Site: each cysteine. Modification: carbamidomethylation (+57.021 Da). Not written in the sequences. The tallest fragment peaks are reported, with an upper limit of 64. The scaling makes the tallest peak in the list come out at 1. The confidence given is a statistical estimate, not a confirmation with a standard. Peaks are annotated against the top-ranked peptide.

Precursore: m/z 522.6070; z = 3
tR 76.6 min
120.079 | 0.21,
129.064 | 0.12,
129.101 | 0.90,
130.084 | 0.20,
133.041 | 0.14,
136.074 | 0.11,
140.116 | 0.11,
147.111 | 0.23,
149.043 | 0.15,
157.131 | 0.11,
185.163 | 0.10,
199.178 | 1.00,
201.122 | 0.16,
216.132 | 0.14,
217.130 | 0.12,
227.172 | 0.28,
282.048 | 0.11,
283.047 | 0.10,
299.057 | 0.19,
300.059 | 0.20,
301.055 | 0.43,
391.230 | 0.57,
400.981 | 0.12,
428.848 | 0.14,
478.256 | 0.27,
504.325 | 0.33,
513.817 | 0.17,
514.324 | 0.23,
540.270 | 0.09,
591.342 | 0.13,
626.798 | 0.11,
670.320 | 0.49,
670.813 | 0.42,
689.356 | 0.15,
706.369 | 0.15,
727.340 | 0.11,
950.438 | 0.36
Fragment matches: y1 = 147.111, y3 = 391.230, y4 = 478.256, y5 = 591.342, y6 = 706.369, y8 = 950.438, y11++ = 626.798, y12++ = 670.320, b2 = 227.172, y1-H2O = 129.101, y1-NH3 = 130.084, a2 = 199.178, internal LS = 201.122, internal SK = 216.132, Imm-F = 120.079
Best candidate: LLSSSKDEDISPFK
Probability correct: 0.99
Theoretical neutral mass: 1564.7985 Da; Precursor error: +0.5 ppm; Share of listed intensity explained: 58%; Stretches of unproven order: S4-K6, D7-E8, P12-F13

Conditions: The study identifies Nicotiana benthamiana proteins that bind RNA fragments or signal sequences involved in selective small-RNA accumulation. RNA baits were used to trap interacting proteins, which were then identified by LC-MS/MS. Recorded for this sample: organism: Nicotiana benthamiana. Enzyme used for proteolysis: trypsin. Spectra were recorded on Orbitrap Exploris 480 using HCD fragmentation.